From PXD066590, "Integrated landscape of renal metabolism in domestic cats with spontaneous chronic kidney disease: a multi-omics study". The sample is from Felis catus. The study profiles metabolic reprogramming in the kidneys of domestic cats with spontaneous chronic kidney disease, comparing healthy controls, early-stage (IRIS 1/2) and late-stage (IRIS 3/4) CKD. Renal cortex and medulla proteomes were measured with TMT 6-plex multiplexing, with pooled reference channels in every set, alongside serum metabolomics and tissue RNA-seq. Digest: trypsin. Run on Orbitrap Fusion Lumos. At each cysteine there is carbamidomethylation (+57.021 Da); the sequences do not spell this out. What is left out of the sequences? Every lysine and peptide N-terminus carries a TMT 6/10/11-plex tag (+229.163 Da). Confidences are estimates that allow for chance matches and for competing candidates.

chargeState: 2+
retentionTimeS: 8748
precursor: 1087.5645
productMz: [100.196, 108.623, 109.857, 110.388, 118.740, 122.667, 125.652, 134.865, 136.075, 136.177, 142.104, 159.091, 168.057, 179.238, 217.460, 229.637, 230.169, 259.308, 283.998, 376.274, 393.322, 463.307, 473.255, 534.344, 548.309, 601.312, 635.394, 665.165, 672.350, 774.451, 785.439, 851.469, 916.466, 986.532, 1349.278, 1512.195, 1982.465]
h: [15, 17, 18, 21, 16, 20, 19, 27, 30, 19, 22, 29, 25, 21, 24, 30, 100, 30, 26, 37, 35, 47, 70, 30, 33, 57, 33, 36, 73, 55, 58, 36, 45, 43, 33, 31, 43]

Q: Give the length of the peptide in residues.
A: Residues: 15.

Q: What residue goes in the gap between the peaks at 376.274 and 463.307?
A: The spacing of 87.033 matches serine (S), whose residue mass is 87.032.

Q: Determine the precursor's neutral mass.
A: The value is 2173.114 Da, the product of (m/z − 1.00728) and 2.

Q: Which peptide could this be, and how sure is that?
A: QDQAIMYMLSETASK - 0.99

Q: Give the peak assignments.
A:
230.169 → whole tag
672.350 → b(4)
473.255 → b(2)
785.439 → b(5)
601.312 → b(3)
463.307 → y(2)
916.466 → b(6)
376.274 → y(1)
851.469 → y(6)
635.394 → y(4)
534.344 → y(3)
136.075 → immonium Y

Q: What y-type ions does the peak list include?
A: y1, y2, y3, y4 and y6.

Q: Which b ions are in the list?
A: b2, b3, b4, b5 and b6.

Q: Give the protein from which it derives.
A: Glycine N-acyltransferase-like protein (GLYAT, A0ABI7YFY7), residues 127 to 141.